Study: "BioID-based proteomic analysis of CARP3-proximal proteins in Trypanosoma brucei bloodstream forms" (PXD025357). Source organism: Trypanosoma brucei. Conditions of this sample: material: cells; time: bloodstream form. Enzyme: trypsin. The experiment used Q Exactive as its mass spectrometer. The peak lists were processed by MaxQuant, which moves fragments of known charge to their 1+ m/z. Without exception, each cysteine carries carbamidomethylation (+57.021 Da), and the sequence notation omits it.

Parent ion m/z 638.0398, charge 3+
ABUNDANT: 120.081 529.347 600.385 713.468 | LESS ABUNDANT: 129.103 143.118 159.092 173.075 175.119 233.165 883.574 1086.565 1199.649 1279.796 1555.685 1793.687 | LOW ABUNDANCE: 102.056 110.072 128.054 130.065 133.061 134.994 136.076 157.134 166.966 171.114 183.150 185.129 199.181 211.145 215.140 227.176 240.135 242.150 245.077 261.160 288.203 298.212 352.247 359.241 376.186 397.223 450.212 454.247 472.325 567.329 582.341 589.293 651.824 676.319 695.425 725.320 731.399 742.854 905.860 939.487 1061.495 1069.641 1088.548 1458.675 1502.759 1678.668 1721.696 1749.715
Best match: FLDEKPLWGILAGLALR
Confidence: secure
Calculated monoisotopic mass: 1911.0982 Da | Bonds covered: 12 of 16 | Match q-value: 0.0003 | Protein: Intraflagellar transport protein 80 (Tb10.61.1560, Q388A9) | Taxon: Trypanosoma brucei | Neutral mass: 1911.098 Da | Order not shown by the fragments: F1-L2, E4-K5, P6-W8
Marked peaks:
y1 175.119
y2 288.203
y3 359.241
y4 472.325
y5 529.347
y6 600.385
y7 713.468
y9 883.574
y12 1279.796
b2 261.160
b3 376.186
b9 1086.565
b10 1199.649
a2 233.165
internal GI-CO 143.118
internal LA-CO 157.134
internal GI 171.114
internal PL-CO 183.150
internal LA 185.129
internal IL-CO 199.181
internal PL 211.145
internal IL 227.176
internal LAG 242.150
internal DE 245.077
internal ILA 298.212
internal PLW 397.223
internal PLWG 454.247
internal PLWGI 567.329
imm. E 102.056
imm. F 120.081
imm. W 159.092